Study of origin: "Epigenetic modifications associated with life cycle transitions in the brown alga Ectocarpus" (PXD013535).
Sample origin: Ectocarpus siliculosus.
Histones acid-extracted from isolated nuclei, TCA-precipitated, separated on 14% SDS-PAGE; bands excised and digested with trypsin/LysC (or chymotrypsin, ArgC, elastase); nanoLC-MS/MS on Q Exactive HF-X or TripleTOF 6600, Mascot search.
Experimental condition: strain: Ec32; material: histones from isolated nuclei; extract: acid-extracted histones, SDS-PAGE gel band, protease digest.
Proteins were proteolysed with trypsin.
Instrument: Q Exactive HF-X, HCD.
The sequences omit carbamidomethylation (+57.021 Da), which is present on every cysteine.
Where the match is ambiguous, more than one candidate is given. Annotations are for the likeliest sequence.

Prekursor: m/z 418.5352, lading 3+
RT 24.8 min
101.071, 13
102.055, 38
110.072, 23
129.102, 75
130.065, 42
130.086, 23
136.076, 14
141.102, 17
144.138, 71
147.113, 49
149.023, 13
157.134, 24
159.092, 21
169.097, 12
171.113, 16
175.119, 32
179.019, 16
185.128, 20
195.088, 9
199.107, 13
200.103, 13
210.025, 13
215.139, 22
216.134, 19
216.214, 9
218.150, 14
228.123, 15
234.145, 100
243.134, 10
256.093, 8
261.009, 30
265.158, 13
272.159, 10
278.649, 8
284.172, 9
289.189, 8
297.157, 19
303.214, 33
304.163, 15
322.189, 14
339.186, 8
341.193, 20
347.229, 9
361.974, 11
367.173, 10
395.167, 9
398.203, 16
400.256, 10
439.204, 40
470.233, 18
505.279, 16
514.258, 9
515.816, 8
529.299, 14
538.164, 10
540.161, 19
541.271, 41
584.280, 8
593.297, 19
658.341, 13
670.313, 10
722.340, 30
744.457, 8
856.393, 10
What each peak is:
immonium Q: 101.071
immonium E: 102.055
immonium H: 110.072
y1-H2O: 129.102
y1-NH3: 130.086
y1: 147.113
immonium W: 159.092
a2: 171.113
b2: 199.107
y2: 284.172
int. PAQ: 297.157
y3: 341.193
int. AEGH: 395.167
b4: 398.203
y4: 470.233
y5: 541.271
b5: 584.280
y6: 670.313
y7: 856.393
Candidate: TPAQWEAEGHK
Confidence in the match: very strong
Calculated mass: 1252.5836 Da
Explained intensity: 33%
Cleavages seen: 8 of 10
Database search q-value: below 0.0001
From protein: BolA protein (BolA, D8LTH4)
Position in protein: 144-154
Protein's organism: Ectocarpus siliculosus
Residues the ladder does not order: T1-P2, A3-Q4